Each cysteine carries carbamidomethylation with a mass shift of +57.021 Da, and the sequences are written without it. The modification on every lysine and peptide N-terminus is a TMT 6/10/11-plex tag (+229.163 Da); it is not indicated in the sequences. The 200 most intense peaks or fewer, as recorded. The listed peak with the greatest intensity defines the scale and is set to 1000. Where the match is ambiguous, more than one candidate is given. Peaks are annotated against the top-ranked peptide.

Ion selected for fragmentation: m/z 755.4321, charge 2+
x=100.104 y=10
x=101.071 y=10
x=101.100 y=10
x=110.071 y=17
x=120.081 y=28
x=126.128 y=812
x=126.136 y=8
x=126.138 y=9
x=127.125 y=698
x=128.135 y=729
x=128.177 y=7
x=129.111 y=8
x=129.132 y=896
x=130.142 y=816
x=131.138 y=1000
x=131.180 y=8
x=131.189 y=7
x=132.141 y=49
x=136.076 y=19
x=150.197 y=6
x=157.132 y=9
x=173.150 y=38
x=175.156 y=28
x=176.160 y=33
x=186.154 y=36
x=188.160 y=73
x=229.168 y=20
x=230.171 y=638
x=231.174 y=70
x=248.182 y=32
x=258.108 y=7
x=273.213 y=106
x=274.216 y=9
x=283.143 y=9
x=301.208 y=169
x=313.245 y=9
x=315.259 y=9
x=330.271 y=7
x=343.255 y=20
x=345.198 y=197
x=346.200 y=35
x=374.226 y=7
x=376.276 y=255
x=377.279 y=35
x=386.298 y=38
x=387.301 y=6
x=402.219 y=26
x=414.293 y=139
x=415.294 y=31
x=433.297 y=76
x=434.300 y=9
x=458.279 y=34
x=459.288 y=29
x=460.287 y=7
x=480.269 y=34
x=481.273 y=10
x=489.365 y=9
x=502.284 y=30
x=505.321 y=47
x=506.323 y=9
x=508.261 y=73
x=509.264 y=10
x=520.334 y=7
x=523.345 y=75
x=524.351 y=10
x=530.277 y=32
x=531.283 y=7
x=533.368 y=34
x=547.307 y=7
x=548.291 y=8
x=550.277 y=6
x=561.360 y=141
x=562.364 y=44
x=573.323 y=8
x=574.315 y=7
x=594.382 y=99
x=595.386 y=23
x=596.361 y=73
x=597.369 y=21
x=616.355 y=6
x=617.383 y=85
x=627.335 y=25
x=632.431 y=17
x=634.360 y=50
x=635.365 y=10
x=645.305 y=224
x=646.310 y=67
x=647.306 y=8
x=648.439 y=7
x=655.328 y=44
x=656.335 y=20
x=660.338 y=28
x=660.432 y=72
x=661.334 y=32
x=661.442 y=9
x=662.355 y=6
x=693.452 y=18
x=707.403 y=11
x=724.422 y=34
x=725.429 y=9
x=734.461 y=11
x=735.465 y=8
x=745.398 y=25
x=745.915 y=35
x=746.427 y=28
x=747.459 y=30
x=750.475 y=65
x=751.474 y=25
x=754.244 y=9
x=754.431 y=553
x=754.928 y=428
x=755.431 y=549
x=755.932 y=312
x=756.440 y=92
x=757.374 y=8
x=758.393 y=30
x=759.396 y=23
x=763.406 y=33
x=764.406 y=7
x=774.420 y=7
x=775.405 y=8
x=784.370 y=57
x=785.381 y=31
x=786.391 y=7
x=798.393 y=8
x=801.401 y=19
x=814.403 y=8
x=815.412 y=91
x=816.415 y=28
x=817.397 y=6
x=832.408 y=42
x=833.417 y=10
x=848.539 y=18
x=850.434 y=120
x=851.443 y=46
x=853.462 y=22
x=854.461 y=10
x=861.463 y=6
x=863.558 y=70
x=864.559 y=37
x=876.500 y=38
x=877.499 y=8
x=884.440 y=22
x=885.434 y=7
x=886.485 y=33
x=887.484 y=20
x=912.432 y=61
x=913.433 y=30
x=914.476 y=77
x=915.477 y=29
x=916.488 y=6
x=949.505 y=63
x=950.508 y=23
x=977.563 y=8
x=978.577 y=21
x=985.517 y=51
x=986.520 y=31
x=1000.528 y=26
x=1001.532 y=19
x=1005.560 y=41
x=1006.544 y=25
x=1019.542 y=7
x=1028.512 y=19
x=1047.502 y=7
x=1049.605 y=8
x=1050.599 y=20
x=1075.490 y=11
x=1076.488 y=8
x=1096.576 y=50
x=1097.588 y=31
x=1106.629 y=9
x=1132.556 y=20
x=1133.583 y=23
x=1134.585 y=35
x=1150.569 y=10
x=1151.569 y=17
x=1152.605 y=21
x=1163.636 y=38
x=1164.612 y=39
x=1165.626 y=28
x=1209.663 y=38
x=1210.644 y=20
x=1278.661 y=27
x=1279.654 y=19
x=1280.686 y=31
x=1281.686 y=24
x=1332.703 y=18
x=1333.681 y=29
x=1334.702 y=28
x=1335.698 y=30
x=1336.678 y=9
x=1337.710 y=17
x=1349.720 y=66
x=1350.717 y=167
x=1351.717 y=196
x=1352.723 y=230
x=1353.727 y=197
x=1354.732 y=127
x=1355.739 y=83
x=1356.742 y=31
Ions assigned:
376.276 → y1 +K
505.321 → y2 +E
634.360 → y3 +E
763.406 → y4 +E
850.434 → y5 +S
949.505 → y6 +V
1096.576 → y7 +F
1209.663 → y8 +L
301.208 → b1 +A
414.293 → b2 +L
561.360 → b3 +F
660.432 → b4 +V
747.459 → b5 +S
876.500 → b6 +E
1005.560 → b7 +E
1134.585 → b8 +E
616.355 → y3-H2O
745.398 → y4-H2O
273.213 → a1
386.298 → a2
533.368 → a3
632.431 → a4
746.427 → precursor-H2O^2+
755.431 → precursor^2+
120.081 → imm(F)
230.171 → tag ion
126.128 → reporter
126.136 → reporter
127.125 → reporter
128.135 → reporter
129.132 → reporter
130.142 → reporter
131.138 → reporter
132.141 → reporter 13C
231.174 → tag ion 13C
274.216 → a1 13C
377.279 → y1 13C
387.301 → a2 13C
415.294 → b2 13C
506.323 → y2 13C
562.364 → b3 13C
635.365 → y3 13C
755.932 → precursor^2+ 13C
756.440 → precursor^2+ 13C2
764.406 → y4 13C
851.443 → y5 13C
877.499 → b6 13C
950.508 → y6 13C
1097.588 → y7 13C
Match: ALFVSEEEK
Posterior probability: 99%
Mods: only the fixed ones; Calculated mass: 1508.8492 Da; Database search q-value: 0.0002

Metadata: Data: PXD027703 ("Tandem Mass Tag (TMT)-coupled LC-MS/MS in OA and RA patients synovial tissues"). Material from Homo sapiens was analysed. Conditions of this sample: run type: fraction series; material: synovial tissue; mixed groups: rheumatoid arthritis pools and osteoarthritis pools; extract: high pH reversed-phase peptide fraction. Proteolytic enzyme: trypsin. Note that the data were acquired on Q Exactive with HCD fragmentation.